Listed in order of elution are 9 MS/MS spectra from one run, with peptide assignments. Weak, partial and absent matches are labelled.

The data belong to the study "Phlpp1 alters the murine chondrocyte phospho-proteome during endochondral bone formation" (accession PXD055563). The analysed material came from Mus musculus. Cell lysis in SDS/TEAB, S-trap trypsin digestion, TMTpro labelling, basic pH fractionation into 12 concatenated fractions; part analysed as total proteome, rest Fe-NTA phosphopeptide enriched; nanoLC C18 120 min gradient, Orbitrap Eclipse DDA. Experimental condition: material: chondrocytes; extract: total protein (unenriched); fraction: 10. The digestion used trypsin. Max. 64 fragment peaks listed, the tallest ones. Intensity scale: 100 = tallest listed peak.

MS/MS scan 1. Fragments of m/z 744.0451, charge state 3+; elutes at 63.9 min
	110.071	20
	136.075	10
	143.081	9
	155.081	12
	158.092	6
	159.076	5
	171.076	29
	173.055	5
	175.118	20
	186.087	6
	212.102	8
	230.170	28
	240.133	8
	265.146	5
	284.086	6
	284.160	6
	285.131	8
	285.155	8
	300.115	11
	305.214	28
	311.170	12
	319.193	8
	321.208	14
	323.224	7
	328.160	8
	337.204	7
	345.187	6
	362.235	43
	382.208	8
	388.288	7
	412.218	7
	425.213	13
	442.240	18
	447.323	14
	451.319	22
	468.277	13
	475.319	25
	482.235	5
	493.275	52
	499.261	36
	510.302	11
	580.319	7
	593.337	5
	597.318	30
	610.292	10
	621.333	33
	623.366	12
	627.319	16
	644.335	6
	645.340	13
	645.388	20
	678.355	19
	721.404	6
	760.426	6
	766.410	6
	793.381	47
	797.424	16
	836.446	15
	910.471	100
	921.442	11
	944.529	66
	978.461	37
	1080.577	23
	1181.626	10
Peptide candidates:
1) [TMTpro]-GMQGDQGATGLP[Oxidation]GIQGPP[Oxidation]GR (confidence 75%)
2) something unlisted (confidence 25%)
Annotation: {"910.471": "y9", "493.275": "b2", "793.381": "b5", "362.235": "b1", "978.461": "b7", "499.261": "y5", "621.333": "b3", "171.076": "int P[Oxidation]G", "305.214": "whole tag", "1080.577": "y11", "175.118": "y1", "678.355": "b4", "442.240": "y4", "627.319": "y6", "797.424": "y8", "425.213": "y4-NH3", "155.081": "int GP", "921.442": "b6", "1181.626": "y12", "610.292": "y6-NH3", "143.081": "int P[Oxidation]G-CO", "328.160": "y3-NH3", "412.218": "int P[Oxidation]GIQ", "186.087": "int QG", "158.092": "y1-NH3", "345.187": "y3", "284.160": "int GLP[Oxidation]", "173.055": "int GD", "482.235": "y5-NH3", "159.076": "int TG", "593.337": "a3"}

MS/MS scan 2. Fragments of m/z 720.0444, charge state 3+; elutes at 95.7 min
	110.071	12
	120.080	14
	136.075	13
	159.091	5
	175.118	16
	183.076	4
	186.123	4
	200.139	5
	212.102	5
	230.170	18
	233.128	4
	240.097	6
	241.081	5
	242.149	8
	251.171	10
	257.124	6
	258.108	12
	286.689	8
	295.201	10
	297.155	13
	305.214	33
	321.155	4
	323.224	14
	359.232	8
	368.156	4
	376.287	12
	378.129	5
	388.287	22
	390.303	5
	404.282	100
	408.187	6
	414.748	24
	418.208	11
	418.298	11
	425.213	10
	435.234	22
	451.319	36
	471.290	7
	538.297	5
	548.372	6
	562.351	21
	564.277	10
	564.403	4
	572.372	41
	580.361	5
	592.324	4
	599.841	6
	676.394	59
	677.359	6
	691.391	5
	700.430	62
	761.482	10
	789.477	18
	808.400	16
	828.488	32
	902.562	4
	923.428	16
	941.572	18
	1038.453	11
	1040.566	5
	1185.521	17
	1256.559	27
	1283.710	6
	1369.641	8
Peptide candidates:
1) K[TMTpro]ENIIAFDDMIEPYR (confidence 95%)
Annotation: {"676.394": "b3", "305.214": "whole tag", "1256.559": "y10", "435.234": "y3", "562.351": "b2", "789.477": "b4", "1185.521": "y9", "808.400": "y6", "175.118": "y1", "923.428": "y7", "120.080": "imm. F", "136.075": "imm. Y", "418.208": "y3-NH3", "1038.453": "y8", "564.277": "y4", "761.482": "a4", "1369.641": "y11", "677.359": "y5", "378.129": "int FDD", "321.155": "y2-NH3", "902.562": "b5"}

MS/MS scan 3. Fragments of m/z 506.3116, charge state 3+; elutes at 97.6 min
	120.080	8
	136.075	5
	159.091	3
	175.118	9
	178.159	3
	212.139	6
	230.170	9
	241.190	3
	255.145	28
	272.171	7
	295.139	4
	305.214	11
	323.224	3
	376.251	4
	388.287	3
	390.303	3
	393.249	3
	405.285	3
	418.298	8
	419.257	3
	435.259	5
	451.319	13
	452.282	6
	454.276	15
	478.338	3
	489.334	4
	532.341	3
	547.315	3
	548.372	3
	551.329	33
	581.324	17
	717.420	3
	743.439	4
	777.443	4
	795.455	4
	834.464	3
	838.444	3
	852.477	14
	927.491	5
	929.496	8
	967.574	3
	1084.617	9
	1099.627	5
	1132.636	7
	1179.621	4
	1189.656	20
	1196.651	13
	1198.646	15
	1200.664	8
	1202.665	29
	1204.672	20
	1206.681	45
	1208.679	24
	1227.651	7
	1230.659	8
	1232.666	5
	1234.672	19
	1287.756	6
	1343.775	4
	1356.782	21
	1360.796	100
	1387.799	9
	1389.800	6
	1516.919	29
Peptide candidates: none found

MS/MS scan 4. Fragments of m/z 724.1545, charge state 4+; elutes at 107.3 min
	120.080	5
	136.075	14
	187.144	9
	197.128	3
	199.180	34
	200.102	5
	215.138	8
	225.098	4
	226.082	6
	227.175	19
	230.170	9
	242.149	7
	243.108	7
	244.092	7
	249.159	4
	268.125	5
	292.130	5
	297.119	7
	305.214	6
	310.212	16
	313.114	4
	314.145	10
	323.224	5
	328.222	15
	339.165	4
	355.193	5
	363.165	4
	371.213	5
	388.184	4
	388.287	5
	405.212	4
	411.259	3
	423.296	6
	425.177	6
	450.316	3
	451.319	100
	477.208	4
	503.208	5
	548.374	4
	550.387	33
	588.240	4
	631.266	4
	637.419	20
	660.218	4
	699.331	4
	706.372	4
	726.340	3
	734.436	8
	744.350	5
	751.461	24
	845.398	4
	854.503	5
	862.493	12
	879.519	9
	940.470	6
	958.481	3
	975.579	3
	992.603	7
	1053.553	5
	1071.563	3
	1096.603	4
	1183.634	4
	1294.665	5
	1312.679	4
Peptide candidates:
1) IITITGTQDQIQNAQYLLQNSVK[TMTpro] (confidence 90%)
Annotation: {"451.319": "y1", "199.180": "a2", "550.387": "y2", "751.461": "y4", "637.419": "y3", "227.175": "b2", "310.212": "b3-H2O", "328.222": "b3", "136.075": "imm. Y", "862.493": "y5-NH3", "314.145": "int QNA", "187.144": "int IT-CO", "879.519": "y5", "215.138": "int IT", "242.149": "int QI", "243.108": "int QN", "244.092": "int QD", "992.603": "y6", "305.214": "whole tag", "423.296": "b4-H2O", "292.130": "int QY", "1053.553": "b10-H2O", "200.102": "int AQ", "405.212": "int QYL", "477.208": "int NAQY", "388.184": "int TGTQ", "363.165": "int AQY", "975.579": "y6-NH3", "1071.563": "b10", "197.128": "int IT-H2O"}

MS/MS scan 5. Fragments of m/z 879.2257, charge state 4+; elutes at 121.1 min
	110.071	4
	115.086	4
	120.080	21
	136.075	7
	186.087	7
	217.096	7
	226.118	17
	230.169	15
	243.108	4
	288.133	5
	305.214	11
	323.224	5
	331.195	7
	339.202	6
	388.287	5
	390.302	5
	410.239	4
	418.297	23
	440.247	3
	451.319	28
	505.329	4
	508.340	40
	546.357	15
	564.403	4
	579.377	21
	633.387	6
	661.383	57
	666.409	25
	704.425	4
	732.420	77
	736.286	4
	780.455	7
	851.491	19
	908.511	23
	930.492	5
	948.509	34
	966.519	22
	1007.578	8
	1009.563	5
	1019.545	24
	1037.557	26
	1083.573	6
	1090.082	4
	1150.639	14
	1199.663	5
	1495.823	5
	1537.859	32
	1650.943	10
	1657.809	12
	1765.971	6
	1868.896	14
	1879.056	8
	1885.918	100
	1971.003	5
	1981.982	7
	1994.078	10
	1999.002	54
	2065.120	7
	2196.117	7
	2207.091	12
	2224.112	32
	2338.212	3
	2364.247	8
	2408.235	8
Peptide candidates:
1) [TMTpro]-LQDAFSAIGQNADLDLPQIAVVGGQSAGK[TMTpro], carrying a sodium ion in place of a proton (+21.982 Da) at an undetermined site (confidence 90%)
Annotation: {"1885.918": "b15", "732.420": "b4", "661.383": "b3", "1999.002": "b16", "508.340": "y2", "948.509": "b6-H2O", "2224.112": "b18", "451.319": "y1", "1037.557": "b7", "666.409": "y4", "1019.545": "b7-H2O", "418.297": "b1", "908.511": "y7", "966.519": "b6", "579.377": "y3", "120.080": "imm. F", "851.491": "y6", "226.118": "int PQ", "546.357": "b2", "1868.896": "b15-NH3", "1150.639": "b8", "2207.091": "b18-NH3", "1657.809": "b13", "305.214": "whole tag", "1994.078": "y17", "1007.578": "y8", "2408.235": "b20", "2364.247": "y21", "186.087": "int GQ", "2065.120": "y18", "1981.982": "b16-NH3", "2196.117": "a18", "339.202": "int LPQ", "633.387": "a3", "1971.003": "a16", "390.302": "a1", "1009.563": "a7", "410.239": "int PQIA", "704.425": "a4", "1090.082": "y19++", "243.108": "int QN"}

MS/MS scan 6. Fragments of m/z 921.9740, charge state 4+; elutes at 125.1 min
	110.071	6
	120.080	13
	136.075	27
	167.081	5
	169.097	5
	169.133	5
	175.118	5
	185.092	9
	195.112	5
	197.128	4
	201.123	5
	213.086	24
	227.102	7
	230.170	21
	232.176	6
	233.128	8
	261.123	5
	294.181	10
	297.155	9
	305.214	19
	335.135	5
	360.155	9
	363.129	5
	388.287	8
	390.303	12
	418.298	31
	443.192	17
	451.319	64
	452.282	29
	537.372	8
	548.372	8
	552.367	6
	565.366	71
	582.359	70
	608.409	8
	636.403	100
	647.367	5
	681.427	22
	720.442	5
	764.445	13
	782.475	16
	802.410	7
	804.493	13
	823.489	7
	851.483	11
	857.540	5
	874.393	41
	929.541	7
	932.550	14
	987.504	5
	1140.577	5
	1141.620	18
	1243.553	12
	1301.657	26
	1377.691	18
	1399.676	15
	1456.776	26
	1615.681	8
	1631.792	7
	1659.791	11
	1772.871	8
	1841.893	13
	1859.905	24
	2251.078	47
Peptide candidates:
1) [TMTpro]-LFAPAQSQDDPYLSIYDPPVPDFTVMK[TMTpro] and a sodium ion in place of a proton (+21.982 Da), position not fixed by the fragments (confidence 90%)
Annotation: {"636.403": "b3", "565.366": "b2", "582.359": "y2", "451.319": "y1", "2251.078": "b17", "418.298": "b1", "136.075": "imm. Y", "1859.905": "b14", "213.086": "int DP", "681.427": "y3", "305.214": "whole tag", "1141.620": "y7", "782.475": "y4", "1399.676": "b10", "932.550": "b6", "804.493": "b5", "1841.893": "b14-H2O", "120.080": "imm. F", "390.303": "a1", "1659.791": "b12", "294.181": "int PPV", "185.092": "int DP-CO", "360.155": "int PDF", "297.155": "int PAQ", "1772.871": "b13", "537.372": "a2", "233.128": "int PY-CO", "608.409": "a3", "929.541": "y5", "1631.792": "a12", "169.133": "int PV-CO", "169.097": "int AP", "261.123": "int PY", "195.112": "int PP", "201.123": "int LS", "197.128": "int PV"}

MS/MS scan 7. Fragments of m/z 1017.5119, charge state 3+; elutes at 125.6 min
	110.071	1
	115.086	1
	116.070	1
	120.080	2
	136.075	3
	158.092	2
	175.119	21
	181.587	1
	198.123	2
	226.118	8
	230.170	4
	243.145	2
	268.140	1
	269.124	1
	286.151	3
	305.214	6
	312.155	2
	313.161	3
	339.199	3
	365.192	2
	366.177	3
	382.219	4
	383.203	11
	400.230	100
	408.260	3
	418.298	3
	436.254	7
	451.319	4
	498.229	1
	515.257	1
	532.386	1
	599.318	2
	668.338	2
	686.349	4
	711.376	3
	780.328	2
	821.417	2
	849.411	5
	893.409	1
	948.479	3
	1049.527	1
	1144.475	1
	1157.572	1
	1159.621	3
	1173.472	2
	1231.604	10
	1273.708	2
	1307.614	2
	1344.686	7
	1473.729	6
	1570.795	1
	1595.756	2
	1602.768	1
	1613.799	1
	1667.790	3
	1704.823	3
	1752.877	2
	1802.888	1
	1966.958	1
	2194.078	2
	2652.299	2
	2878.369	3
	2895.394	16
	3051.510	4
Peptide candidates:
1) [TMTpro]-MYSYVTEELPQLINANFPVDPQR plus a sodium ion in place of a proton (+21.982 Da), site not determined (confidence 90%)
Annotation: {"400.230": "y3", "175.119": "y1", "383.203": "y3-NH3", "226.118": "int PQ", "436.254": "b1", "305.214": "whole tag", "849.411": "b4", "686.349": "b3", "382.219": "y3-H2O", "948.479": "b5", "286.151": "y2-NH3", "408.260": "a1", "136.075": "imm. Y", "339.199": "int LPQ", "1667.790": "b11", "711.376": "y6", "599.318": "b2", "120.080": "imm. F", "158.092": "y1-NH3", "821.417": "a4", "312.155": "int PVD", "198.123": "int PQ-CO", "668.338": "b3-H2O", "1049.527": "b6", "498.229": "y4-NH3", "515.257": "y4", "1157.572": "y10"}

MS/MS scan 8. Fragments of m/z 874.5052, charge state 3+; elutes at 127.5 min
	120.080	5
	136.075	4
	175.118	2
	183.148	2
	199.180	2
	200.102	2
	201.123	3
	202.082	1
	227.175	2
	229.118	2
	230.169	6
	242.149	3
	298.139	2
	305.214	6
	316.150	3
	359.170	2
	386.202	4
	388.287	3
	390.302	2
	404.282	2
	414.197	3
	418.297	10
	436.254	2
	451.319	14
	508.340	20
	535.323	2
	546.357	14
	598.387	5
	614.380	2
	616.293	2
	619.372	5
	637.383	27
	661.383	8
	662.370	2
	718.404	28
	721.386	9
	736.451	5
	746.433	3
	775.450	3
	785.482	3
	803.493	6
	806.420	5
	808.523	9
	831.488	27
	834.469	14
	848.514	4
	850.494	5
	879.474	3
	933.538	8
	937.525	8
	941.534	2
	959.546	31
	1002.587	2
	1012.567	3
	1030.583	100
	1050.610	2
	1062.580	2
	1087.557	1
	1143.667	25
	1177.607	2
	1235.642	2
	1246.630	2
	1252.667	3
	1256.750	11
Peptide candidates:
1) [TMTpro]-LQN[Deamidated]GLQALLISDLSNVEGK[TMTpro] (confidence 99%)
Annotation: {"1030.583": "b7", "959.546": "b6", "718.404": "b4", "637.383": "y3", "831.488": "b5", "1143.667": "b8", "508.340": "y2", "546.357": "b2", "451.319": "y1", "1256.750": "b9", "418.297": "b1", "661.383": "b3", "937.525": "y6", "803.493": "a5", "305.214": "whole tag", "736.451": "y4", "850.494": "y5", "619.372": "y3-H2O", "242.149": "int LQ", "1252.667": "y9", "201.123": "int IS", "316.150": "int ISD", "1012.567": "b7-H2O", "414.197": "int QN[Deamidated]GL", "199.180": "int LL-CO", "1235.642": "y9-NH3", "227.175": "int LL", "1050.610": "y7", "298.139": "int ISD-H2O", "941.534": "b6-H2O", "390.302": "a1", "1002.587": "a7", "229.118": "int DL", "200.102": "int QA", "202.082": "int SN"}

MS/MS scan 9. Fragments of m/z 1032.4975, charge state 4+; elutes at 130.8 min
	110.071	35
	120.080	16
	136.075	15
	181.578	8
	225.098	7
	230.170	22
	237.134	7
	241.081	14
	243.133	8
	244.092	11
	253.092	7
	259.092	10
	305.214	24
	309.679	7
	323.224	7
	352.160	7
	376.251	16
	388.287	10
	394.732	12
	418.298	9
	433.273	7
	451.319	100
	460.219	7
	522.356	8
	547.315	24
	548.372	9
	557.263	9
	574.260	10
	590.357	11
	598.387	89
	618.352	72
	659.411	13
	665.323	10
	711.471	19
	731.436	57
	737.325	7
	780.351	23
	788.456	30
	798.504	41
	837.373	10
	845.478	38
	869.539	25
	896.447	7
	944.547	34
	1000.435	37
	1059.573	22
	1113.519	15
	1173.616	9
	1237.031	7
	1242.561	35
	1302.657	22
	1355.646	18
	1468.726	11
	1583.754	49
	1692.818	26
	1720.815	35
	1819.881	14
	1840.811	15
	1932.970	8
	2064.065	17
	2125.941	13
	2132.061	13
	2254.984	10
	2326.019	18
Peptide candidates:
1) [TMTpro]-AGNALGGVDNEEEEELGDEAM[Oxidation]MALDQNLASLFK[TMTpro], carrying a sodium ion in place of a proton (+21.982 Da) at an undetermined site (confidence 70%)
2) [TMTpro]-AGNALGGVDNEEEEELGDEAMM[Oxidation]ALDQNLASLFK[TMTpro], carrying a sodium ion in place of a proton (+21.982 Da) at an undetermined site (confidence 20%)
These differ only in where the modification sits.
Annotation for the first candidate: {"451.319": "y1", "598.387": "y2", "618.352": "b4", "731.436": "b5", "798.504": "y4", "845.478": "b7", "944.547": "b8", "788.456": "b6", "869.539": "y5", "305.214": "whole tag", "547.315": "b3", "1059.573": "b9", "1302.657": "b11", "711.471": "y3", "2326.019": "b20", "120.080": "imm. F", "376.251": "b1", "1840.811": "b15", "241.081": "int EE-H2O", "2125.941": "b18", "590.357": "a4", "244.092": "int NE", "2254.984": "b19", "259.092": "int EE", "1173.616": "b10", "243.133": "int EL", "433.273": "b2"}